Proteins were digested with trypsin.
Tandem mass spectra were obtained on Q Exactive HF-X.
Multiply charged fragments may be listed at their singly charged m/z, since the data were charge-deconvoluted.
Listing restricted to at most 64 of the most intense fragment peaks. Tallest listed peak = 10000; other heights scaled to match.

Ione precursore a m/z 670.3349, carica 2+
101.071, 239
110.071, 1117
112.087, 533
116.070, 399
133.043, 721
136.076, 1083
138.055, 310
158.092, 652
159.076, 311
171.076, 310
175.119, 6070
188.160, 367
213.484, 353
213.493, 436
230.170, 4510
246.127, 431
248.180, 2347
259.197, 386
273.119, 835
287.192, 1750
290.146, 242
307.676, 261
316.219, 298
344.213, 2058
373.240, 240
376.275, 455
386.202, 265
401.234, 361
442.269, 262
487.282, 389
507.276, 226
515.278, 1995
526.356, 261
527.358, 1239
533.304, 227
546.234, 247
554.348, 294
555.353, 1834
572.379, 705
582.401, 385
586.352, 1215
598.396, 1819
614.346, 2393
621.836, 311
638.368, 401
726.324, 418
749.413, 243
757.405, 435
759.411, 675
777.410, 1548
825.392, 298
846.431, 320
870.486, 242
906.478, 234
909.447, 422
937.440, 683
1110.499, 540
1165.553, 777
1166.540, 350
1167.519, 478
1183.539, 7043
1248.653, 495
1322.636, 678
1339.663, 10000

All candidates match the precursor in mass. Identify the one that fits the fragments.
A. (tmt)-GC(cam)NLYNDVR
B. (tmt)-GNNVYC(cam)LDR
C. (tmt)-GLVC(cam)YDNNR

(tmt)-GNNVYC(cam)LDR, choice B.

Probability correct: 0.99
Explained peaks: y(1) at 175.119 | y(2) at 290.146 | y(5) at 726.324 | y(6) at 825.392 | b(1) at 287.192 | b(2) at 401.234 | b(3) at 515.278 | b(4) at 614.346 | b(5) at 777.410 | b(6) at 937.440 | b(8) at 1165.553 | y(1)-17 at 158.092 | y(2)-17 at 273.119 | y(3)-17 at 386.202 | y(4)-17 at 546.234 | a(1) at 259.197 | a(2) at 373.240 | a(3) at 487.282 | a(4) at 586.352 | a(5) at 749.413 | a(6) at 909.447 | precursor at 1339.663 | immonium R-17 at 112.087 | immonium C(cam) at 133.043 | immonium Y at 136.076 | tag ion at 230.170